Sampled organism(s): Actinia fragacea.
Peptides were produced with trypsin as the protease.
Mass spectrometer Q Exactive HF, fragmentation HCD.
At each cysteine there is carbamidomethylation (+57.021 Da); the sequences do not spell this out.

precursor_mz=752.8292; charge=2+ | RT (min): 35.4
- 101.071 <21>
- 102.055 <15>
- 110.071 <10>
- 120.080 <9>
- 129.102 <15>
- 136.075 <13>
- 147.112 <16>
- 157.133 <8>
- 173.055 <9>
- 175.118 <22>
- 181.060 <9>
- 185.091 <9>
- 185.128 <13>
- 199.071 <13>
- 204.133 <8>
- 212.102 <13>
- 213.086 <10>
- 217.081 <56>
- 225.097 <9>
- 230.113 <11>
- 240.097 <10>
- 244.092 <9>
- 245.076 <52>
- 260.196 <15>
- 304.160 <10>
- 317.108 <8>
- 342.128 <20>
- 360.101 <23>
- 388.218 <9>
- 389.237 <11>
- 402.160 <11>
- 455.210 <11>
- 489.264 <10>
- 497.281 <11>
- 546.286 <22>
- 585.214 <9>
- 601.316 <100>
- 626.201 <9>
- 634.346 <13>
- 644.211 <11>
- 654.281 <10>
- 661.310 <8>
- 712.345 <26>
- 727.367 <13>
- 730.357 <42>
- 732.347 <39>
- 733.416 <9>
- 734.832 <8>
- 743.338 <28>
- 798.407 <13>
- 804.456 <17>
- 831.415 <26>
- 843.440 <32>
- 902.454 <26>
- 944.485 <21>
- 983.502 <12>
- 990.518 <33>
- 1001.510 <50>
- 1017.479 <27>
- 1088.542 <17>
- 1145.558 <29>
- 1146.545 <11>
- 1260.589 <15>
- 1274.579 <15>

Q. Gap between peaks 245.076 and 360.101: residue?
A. The gap comes to 115.025. The residue that fits is aspartate (D), residue mass 115.027.

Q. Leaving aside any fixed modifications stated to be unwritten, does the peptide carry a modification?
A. No reportable modification.

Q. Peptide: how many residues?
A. 14 amino acid residues.

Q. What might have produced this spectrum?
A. DEDGSGTIEPDELK (confidence 99%)

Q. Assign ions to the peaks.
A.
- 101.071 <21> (?)
- 102.055 <15> (E immonium)
- 110.071 <10> (?)
- 120.080 <9> (?)
- 129.102 <15> (y_1-18)
- 136.075 <13> (?)
- 147.112 <16> (y_1)
- 157.133 <8> (?)
- 173.055 <9> (internal DG)
- 175.118 <22> (?)
- 181.060 <9> (?)
- 185.091 <9> (internal PD-28)
- 185.128 <13> (?)
- 199.071 <13> (?)
- 204.133 <8> (?)
- 212.102 <13> (?)
- 213.086 <10> (internal PD)
- 217.081 <56> (a_2)
- 225.097 <9> (?)
- 230.113 <11> (?)
- 240.097 <10> (?)
- 244.092 <9> (?)
- 245.076 <52> (b_2)
- 260.196 <15> (y_2)
- 304.160 <10> (?)
- 317.108 <8> (internal DGSG)
- 342.128 <20> (internal EPD)
- 360.101 <23> (b_3)
- 388.218 <9> (?)
- 389.237 <11> (y_3)
- 402.160 <11> (?)
- 455.210 <11> (internal IEPD)
- 489.264 <10> (?)
- 497.281 <11> (?)
- 546.286 <22> (?)
- 585.214 <9> (?)
- 601.316 <100> (y_5)
- 626.201 <9> (?)
- 634.346 <13> (?)
- 644.211 <11> (b_7-18)
- 654.281 <10> (?)
- 661.310 <8> (?)
- 712.345 <26> (y_6-18)
- 727.367 <13> (?)
- 730.357 <42> (y_6)
- 732.347 <39> (?)
- 733.416 <9> (?)
- 734.832 <8> (?)
- 743.338 <28> (?)
- 798.407 <13> (?)
- 804.456 <17> (?)
- 831.415 <26> (?)
- 843.440 <32> (y_7)
- 902.454 <26> (?)
- 944.485 <21> (y_8)
- 983.502 <12> (y_9-18)
- 990.518 <33> (?)
- 1001.510 <50> (y_9)
- 1017.479 <27> (?)
- 1088.542 <17> (y_10)
- 1145.558 <29> (y_11)
- 1146.545 <11> (?)
- 1260.589 <15> (y_12)
- 1274.579 <15> (?)